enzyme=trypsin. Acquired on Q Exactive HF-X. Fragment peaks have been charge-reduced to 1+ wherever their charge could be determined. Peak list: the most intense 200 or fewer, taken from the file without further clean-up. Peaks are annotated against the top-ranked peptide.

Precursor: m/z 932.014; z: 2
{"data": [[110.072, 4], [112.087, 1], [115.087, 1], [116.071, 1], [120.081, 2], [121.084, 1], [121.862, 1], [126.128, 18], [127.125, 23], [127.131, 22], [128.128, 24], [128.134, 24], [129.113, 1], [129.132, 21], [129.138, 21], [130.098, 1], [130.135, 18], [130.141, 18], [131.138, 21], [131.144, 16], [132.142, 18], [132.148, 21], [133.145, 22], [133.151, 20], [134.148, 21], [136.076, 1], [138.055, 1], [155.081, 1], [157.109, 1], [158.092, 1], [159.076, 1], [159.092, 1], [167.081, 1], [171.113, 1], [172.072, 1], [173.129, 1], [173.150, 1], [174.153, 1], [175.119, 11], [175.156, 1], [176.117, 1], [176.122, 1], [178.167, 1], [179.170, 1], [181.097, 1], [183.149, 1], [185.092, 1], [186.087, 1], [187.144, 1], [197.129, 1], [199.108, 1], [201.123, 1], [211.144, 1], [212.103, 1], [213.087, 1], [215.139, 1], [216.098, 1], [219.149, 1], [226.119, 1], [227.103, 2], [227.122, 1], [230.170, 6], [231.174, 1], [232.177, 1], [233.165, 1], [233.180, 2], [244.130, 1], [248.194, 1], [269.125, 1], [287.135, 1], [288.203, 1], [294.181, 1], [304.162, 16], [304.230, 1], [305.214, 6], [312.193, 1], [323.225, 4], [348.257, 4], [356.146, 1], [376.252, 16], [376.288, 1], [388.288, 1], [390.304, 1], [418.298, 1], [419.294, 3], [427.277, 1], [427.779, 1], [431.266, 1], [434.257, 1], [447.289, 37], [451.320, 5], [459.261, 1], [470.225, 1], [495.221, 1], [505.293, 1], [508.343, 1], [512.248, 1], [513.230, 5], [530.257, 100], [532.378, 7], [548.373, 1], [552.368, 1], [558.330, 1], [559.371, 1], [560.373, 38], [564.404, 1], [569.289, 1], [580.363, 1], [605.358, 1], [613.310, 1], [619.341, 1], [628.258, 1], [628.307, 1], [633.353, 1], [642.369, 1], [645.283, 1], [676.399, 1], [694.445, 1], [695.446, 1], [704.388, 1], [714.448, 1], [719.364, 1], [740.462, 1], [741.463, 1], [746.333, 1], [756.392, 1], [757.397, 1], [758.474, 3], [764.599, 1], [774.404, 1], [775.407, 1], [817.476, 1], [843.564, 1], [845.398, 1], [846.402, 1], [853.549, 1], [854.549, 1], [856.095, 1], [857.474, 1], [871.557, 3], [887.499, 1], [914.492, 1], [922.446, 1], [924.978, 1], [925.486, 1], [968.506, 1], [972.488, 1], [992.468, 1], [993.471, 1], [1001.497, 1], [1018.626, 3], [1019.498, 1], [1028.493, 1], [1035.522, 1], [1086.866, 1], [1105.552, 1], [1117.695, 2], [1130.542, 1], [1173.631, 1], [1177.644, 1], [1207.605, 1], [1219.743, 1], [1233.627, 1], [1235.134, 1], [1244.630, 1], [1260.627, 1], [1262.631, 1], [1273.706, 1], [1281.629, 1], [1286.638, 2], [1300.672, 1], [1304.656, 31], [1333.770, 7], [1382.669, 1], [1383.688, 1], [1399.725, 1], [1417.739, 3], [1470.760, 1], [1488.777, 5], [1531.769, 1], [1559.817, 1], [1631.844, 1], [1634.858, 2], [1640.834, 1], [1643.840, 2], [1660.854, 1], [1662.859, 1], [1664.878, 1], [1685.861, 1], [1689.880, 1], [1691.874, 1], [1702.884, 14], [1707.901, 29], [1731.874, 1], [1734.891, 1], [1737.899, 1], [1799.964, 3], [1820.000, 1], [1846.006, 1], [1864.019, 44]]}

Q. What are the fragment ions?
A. y1 +R 175.119, y2 +E 304.162, y4 +PE 530.257, y5 +D 645.283, y6 +T 746.333, y7 +V 845.398, y8 +F 992.468, y9 +L 1105.552, b1 +(tmtpro)-A 376.252, b2 +A 447.289, b3 +I 560.373, b5 +PT 758.474, b6 +L 871.557, b7 +F 1018.626, b8 +V 1117.695, b10 +TD 1333.770, y1-H2O 157.109, y1-NH3 158.092, y2-NH3 287.135, y4-H2O 512.248, y4-NH3 513.230, y5-NH3 628.258, y11-NH3 1286.638, y13-NH3 1470.760, b5-H2O 740.462, b6-H2O 853.549, a1 348.257, a2 419.294, a3 532.378, a6 843.564, int(PT-CO) 171.113, int(VT-CO) 173.129, int(PT-H2O) 181.097, int(IP-CO) 183.149, int(DP-CO) 185.092, int(TL-CO) 187.144, int(TL-H2O) 197.129, int(PT) 199.108, int(VT) 201.123, int(IP) 211.144, int(DP) 213.087, int(TL) 215.139, int(PE) 227.103, int(IPT-H2O) 294.181, int(IPT) 312.193, int(PEE) 356.146, int(PTLF) 459.261, int(PTLFV) 558.330, imm R-NH3 112.087, imm F 120.081, imm R 129.113, whole tag 305.214, tag reporter 126.128, tag reporter 127.125, tag reporter 127.131, tag reporter 128.128, tag reporter 128.134, tag reporter 129.132, tag reporter 129.138, tag reporter 130.135, tag reporter 130.141, tag reporter 131.138, tag reporter 131.144, tag reporter 132.142, tag reporter 132.148, tag reporter 133.145, tag reporter 133.151, tag reporter 134.148, imm F isotope 121.084, y1 isotope 176.122, b5-H2O isotope 741.463

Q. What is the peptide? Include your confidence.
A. (tmtpro)-AAIPTLFVTDPEER
Estimated probability: 99%
Close rivals: nothing close